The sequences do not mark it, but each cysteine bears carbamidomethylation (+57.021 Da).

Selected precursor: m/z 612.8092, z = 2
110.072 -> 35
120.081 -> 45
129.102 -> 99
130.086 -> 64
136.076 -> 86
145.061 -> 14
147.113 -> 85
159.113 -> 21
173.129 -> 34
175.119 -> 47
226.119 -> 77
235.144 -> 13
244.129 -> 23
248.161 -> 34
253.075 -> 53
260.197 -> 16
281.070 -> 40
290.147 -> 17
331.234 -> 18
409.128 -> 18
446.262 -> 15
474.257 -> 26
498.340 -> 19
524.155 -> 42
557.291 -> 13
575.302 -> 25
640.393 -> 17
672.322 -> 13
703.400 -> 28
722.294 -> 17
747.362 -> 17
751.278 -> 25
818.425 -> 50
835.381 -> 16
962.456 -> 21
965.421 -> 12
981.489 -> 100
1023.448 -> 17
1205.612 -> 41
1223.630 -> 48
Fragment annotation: 147.113: y1 +K, 260.197: y2 +L, 331.234: y3 +A, 446.262: y4 +D, 575.302: y5 +E, 703.400: y6 +K, 818.425: y7 +D, 981.489: y8 +Y, 145.061: b2 +GS, 244.129: b3 +V, 965.421: b9, 129.102: y1-H2O, 130.086: y1-NH3, 557.291: y5-H2O, 226.119: b3-H2O, 136.076: imm(Y)
Rank 1: GSVYDKEDALK
ID confidence: almost certain
Other candidates: none
Modifications: none
Calculated monoisotopic mass: 1223.6034 Da
Precursor error: +0.4 ppm
Share of listed intensity explained: 52%
Bond coverage: 9 of 10
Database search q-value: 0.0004
Observed mass: 1223.604 Da
Order not shown by the fragments: G1-S2

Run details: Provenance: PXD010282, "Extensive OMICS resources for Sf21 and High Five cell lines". The study covers Spodoptera frugiperda and Trichoplusia ni. Sample details: strain: Sf21; material: cells; extract: tryptic peptides, high pH reversed-phase prefractionated; method: MaxQuant Andromeda peak list, HCD FTMS. Cleavage enzyme: trypsin. The peak lists were processed by MaxQuant, which moves fragments of known charge to their 1+ m/z.